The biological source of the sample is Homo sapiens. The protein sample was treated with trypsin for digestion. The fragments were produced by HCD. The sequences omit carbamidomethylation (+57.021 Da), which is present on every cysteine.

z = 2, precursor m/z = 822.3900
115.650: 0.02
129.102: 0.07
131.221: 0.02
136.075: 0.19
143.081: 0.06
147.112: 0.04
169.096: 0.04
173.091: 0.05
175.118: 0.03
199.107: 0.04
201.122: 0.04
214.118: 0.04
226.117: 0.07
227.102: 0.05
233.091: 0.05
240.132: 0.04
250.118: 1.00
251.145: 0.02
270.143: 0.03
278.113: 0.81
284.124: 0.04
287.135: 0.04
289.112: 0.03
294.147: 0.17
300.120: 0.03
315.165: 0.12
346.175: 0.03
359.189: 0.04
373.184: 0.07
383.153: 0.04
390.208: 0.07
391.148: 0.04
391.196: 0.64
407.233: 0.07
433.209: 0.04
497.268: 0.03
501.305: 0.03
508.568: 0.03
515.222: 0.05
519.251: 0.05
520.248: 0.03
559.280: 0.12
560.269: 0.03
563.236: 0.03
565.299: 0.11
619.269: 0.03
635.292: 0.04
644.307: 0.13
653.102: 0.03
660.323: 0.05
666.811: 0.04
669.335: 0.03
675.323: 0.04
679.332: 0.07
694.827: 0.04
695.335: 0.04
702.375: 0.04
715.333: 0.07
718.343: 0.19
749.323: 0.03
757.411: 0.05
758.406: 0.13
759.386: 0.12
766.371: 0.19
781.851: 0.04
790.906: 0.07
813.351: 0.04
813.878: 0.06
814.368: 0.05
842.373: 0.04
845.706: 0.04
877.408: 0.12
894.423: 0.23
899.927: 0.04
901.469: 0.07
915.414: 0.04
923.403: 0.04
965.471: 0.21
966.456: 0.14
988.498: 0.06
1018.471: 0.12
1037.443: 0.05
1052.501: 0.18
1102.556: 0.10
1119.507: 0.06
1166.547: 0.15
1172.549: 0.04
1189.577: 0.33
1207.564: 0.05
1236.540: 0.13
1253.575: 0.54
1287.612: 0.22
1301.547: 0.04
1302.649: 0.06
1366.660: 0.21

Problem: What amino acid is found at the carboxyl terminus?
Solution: Lysine (K)

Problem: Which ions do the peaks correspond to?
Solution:
m/z 147.112: y1 +K
m/z 294.147: y2 +M(ox)
m/z 407.233: y3 +L
m/z 565.299: y5 +GT
m/z 766.371: y7 +SN
m/z 894.423: y8 +Q
m/z 965.471: y9 +A
m/z 1052.501: y10 +S
m/z 1166.547: y11 +N
m/z 1253.575: y12 +S
m/z 1366.660: y13 +I
m/z 278.113: b2 +NY
m/z 391.196: b3 +I
m/z 129.102: y1-18
m/z 390.208: y3-17
m/z 501.305: y5-64
m/z 702.375: y7-64
m/z 877.408: y8-17
m/z 901.469: y9-64
m/z 988.498: y10-64
m/z 1189.577: y12-64
m/z 1236.540: y12-17
m/z 675.323: y13-17^2
m/z 373.184: b3-18
m/z 250.118: a2
m/z 813.878: precursor-17^2
m/z 201.122: int. IS
m/z 287.135: int. SAQ
m/z 289.112: int. SNS
m/z 315.165: int. ISN
m/z 136.075: immonium Y

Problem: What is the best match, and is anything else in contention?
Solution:
1) NYISNSAQSNGTLM(ox)K	very strong, 99%

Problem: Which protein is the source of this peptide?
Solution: Neurexin-3 (NRXN3, Q9Y4C0), residues 1607 to 1621.